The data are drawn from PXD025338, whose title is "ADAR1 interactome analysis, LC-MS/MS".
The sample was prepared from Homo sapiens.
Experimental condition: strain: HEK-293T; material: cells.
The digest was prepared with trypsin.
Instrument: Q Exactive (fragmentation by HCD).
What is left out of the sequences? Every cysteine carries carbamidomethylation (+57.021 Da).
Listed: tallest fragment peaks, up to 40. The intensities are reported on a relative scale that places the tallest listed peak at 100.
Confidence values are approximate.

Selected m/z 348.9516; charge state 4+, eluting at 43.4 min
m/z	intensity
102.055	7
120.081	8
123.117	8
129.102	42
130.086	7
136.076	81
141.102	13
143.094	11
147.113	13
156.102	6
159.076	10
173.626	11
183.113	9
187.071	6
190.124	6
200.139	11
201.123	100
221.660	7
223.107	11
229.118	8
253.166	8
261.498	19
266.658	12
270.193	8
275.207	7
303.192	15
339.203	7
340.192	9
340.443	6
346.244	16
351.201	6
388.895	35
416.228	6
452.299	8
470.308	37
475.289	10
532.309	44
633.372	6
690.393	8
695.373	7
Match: DLLRLSYGEAKK
ID confidence: secure, 99%
Modified residues: none
Chemical formula: C62H105N17O19
Calculated mass: 1391.7773 Da
Matched intensity: 74%
Organism: Homo sapiens
What each peak is: imm. E at 102.055; y1-H2O at 129.102; y1-NH3 at 130.086; imm. Y at 136.076; y1 at 147.113; internal GE-CO at 159.076; y3^2+ at 173.626; internal GE at 187.071; internal AK at 200.139; a2 at 201.123; b2 at 229.118; y5^2+ at 266.658; internal LR at 270.193; y2 at 275.207; y3 at 346.244; y9^3+ at 351.201; y10^3+ at 388.895; b11^3+ at 416.228; internal LRLS at 470.308; y4 at 475.289; y5 at 532.309; y6 at 695.373